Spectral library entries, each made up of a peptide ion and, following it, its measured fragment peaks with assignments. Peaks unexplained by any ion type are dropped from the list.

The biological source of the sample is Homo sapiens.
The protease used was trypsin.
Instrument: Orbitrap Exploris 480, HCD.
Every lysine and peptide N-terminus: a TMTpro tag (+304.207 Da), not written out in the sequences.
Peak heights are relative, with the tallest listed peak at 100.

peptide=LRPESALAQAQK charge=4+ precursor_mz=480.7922
• 112.09 → 6 "immonium R-NH3",
• 226.16 → 4 "y1 2+",
• 281.68 → 8 "y2-NH3 2+",
• 305.21 → 44 "tag ion",
• 400.75 → 7 "b4 2+",
• 418.30 → 10 "b1",
• 444.27 → 9 "b5 2+",
• 451.32 → 100 "y1",
• 470.78 → 3 "b6-H2O 2+",
• 536.33 → 79 "b7 2+",
• 557.38 → 5 "b2-NH3",
• 561.37 → 4 "y2-H2O",
• 562.35 → 28 "y2-NH3",
• 571.85 → 51 "b8 2+",
• 579.38 → 21 "y2",
• 633.39 → 4 "y3-NH3",
• 635.88 → 15 "b9 2+",
• 650.42 → 12 "y3",
• 887.53 → 4 "b5",
• 930.57 → 5 "a6",
• 941.54 → 4 "b6-NH3",
• 958.56 → 17 "b6",
• 1043.65 → 7 "a7",
• 1071.65 → 10 "b7",
• 1142.69 → 11 "b8"
Match confidence: 0.99

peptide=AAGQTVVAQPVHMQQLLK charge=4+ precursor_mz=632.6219
• 110.07 → 100 "immonium H",
• 299.17 → 6 "internal-VAQ",
• 305.21 → 61 "tag ion",
• 334.19 → 10 "internal-PVH",
• 348.26 → 8 "a1",
• 376.25 → 29 "b1",
• 447.29 → 43 "b2",
• 451.32 → 89 "y1",
• 504.31 → 36 "b3",
• 564.40 → 30 "y2",
• 601.36 → 13 "y7 2+",
• 677.49 → 14 "y3",
• 699.42 → 9 "y9 2+",
• 699.92 → 12 "y9 2+ isotope",
• 715.41 → 30 "b5-H2O",
• 721.35 → 9 "internal-PVHMQQ",
• 733.42 → 37 "b5",
• 805.55 → 6 "y4",
• 832.48 → 11 "b6",
• 916.58 → 9 "y5-NH3",
• 933.60 → 8 "y5",
• 1064.65 → 9 "y6"
Match confidence: 0.99